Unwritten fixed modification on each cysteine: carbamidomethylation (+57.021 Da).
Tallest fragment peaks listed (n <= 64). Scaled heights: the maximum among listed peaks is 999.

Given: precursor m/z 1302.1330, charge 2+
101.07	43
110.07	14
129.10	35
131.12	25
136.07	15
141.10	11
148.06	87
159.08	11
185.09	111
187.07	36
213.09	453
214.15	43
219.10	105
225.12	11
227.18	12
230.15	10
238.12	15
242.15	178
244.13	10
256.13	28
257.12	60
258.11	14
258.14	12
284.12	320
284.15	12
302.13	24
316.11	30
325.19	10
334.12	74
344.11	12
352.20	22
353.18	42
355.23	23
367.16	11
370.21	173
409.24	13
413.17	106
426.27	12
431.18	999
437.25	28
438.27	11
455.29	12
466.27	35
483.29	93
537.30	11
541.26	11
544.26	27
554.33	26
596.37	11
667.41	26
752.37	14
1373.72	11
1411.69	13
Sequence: IQQILANWDKYQEEGVSGIPDAE (99%)
Formula: C115H175N29O40; Error: -1.4 ppm; Bond coverage: 11 of 22; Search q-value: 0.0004; Protein match: Fatty acid synthase subunit beta (cel-2, V5IMJ4); Protein's organism: Neurospora crassa; Precursor neutral mass: 2602.251 Da
Fragment ions:
101.07: Q immonium
136.07: Y immonium
148.06: y1
159.08: int EG-CO
185.09: int PD-CO
187.07: int EG
213.09: int PD
214.15: a2
219.10: y2
225.12: b2-NH3
227.18: int IL
242.15: b2
244.13: int DK
257.12: int QQ
258.11: int QE
258.14: int SGI
284.12: int PDA
316.11: y3-H2O
334.12: y3
352.20: b3-H2O
353.18: b3-NH3
355.23: int QIL
370.21: b3
413.17: y4-H2O
431.18: y4
455.29: a4
466.27: b4-NH3
483.29: b4
544.26: y5
596.37: b5
667.41: b6
1373.72: b11

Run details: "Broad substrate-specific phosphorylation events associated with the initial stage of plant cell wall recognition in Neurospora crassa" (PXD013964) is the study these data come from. The sample was prepared from Neurospora crassa. Sample details: strain: FGSC 2489; genotype: wild type; medium: Vogel's salts, pre-grown on 2% sucrose; treatment: glucomannodextrins; dose: 2 mM; time: 2 minute. The proteins were cleaved with trypsin. MS/MS acquired on Q Exactive.